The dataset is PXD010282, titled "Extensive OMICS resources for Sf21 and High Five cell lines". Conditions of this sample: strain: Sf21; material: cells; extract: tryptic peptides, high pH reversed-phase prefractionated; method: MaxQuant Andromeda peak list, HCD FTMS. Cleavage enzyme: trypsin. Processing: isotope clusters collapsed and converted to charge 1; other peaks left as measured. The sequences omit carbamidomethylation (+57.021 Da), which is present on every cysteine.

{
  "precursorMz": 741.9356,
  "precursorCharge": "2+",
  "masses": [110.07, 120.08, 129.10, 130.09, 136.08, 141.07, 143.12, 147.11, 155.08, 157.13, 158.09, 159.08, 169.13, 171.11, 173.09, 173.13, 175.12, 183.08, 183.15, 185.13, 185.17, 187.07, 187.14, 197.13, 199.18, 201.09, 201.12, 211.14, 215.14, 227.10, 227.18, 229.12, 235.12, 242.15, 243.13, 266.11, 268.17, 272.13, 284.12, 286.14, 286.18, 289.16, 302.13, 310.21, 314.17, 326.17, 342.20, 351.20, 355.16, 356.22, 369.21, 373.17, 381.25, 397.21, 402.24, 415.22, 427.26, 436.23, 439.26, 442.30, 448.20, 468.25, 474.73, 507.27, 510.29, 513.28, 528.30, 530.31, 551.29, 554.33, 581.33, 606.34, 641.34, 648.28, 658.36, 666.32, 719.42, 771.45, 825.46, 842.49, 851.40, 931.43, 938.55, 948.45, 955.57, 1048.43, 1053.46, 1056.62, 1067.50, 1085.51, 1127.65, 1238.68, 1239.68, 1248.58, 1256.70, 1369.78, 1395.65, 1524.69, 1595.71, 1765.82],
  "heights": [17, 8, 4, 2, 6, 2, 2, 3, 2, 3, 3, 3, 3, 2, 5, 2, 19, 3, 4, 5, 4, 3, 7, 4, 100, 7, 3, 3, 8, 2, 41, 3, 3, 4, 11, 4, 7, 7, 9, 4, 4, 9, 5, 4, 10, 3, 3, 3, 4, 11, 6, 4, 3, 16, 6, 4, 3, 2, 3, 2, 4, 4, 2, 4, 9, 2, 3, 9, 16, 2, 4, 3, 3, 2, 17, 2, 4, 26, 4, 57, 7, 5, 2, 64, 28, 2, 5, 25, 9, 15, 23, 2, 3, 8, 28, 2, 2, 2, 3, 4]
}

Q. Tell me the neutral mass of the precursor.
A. 1481.857 Da, calculated as (m/z − 1.00728) × 2.

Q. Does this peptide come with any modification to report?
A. No, nothing to report.

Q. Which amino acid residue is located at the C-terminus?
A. That is arginine (R).

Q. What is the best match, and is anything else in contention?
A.
- ILEATIALQQLNR [99%]

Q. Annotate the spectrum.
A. 155.08 = internal AT-H2O; 157.13 = internal IA-CO; 158.09 = y1-NH3; 173.09 = internal AT; 175.12 = y1; 183.08 = internal EA-H2O; 185.13 = internal IA; 187.14 = internal TI-CO; 197.13 = internal TI-H2O; 199.18 = a2; 201.09 = internal EA; 215.14 = internal TI; 227.18 = b2; 242.15 = internal LQ; 243.13 = internal LE; 268.17 = internal ATI-H2O; 272.13 = y2-NH3; 284.12 = internal EAT-H2O; 286.18 = internal ATI; 289.16 = y2; 302.13 = internal EAT; 314.17 = internal LEA; 356.22 = b3; 402.24 = y3; 415.22 = internal LEAT; 427.26 = b4; 510.29 = b5-H2O; 513.28 = y4-NH3; 528.30 = b5; 530.31 = y4; 641.34 = y5-NH3; 658.36 = y5; 771.45 = y6; 825.46 = y7-NH3; 842.49 = y7; 938.55 = y8-NH3; 955.57 = y8; 1056.62 = y9; 1127.65 = y10; 1238.68 = y11-H2O; 1239.68 = y11-NH3; 1256.70 = y11; 1369.78 = y12